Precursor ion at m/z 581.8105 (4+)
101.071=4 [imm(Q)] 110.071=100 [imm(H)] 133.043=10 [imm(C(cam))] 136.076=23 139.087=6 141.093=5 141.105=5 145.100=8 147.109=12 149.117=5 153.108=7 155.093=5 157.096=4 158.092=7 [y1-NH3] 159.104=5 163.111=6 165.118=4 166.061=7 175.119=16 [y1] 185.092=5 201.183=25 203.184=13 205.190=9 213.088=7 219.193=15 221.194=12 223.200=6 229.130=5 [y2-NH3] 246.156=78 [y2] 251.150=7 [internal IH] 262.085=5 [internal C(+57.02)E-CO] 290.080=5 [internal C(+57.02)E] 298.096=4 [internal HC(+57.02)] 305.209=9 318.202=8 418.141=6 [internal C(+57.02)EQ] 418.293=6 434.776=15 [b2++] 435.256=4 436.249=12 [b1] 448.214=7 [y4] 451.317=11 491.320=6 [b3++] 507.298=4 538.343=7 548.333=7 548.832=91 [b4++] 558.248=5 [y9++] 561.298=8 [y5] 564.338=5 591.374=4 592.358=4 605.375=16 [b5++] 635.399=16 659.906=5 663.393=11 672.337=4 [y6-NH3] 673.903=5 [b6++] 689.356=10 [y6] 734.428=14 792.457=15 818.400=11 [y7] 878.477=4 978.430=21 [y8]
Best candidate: (+304.21)-MK(+304.21)LDIHC(+57.02)EQLSDAR
ID confidence: 99%
Precursor mass error: -4.7 ppm
Matched intensity: 58%
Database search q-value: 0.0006
Precursor neutral mass: 2323.213 Da
Order not shown by the fragments: S11-D12

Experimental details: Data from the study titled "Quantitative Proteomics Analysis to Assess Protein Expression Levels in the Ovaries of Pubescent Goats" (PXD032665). The sample was sourced from Capra hircus. Experimental condition: strain: Anhui white goat; material: ovary; itraq mix: prepubertal and pubertal ovaries. Enzyme used for proteolysis: trypsin. The spectra were recorded on Q Exactive HF.